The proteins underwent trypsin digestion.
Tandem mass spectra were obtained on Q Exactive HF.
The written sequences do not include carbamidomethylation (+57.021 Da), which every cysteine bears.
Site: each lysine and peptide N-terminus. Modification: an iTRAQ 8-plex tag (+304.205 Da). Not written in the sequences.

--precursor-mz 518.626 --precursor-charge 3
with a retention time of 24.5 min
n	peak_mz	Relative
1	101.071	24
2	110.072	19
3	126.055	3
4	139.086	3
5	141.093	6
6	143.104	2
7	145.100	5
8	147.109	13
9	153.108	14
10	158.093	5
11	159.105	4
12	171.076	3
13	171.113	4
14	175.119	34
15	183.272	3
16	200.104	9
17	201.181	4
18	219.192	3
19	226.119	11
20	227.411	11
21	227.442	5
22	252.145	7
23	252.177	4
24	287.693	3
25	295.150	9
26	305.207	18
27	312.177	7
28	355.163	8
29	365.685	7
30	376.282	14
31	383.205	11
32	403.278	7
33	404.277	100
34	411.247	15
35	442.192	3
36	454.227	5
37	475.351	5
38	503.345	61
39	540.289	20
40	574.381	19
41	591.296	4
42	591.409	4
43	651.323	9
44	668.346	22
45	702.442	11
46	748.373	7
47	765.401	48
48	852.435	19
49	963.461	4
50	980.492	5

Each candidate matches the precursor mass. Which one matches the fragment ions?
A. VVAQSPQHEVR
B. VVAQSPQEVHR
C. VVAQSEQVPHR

VVAQSPQEVHR, labeled B. Matching b and y ions: 11 for A, 13 for B and 10 for C.

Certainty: high
Fragment matches:
175.119 y1
312.177 y2
411.247 y3
540.289 y4
668.346 y5
765.401 y6
383.205 y6 2+
852.435 y7
980.492 y8
404.277 b1
503.345 b2
574.381 b3
702.442 b4
158.093 y1-NH3
295.150 y2-NH3
651.323 y5-NH3
748.373 y6-NH3
963.461 y8-NH3
376.282 a1
475.351 a2
171.113 VA internal
200.104 AQ internal
226.119 PQ internal
355.163 PQE internal
442.192 SPQE internal
454.227 PQEV internal
101.071 imm Q
110.072 imm H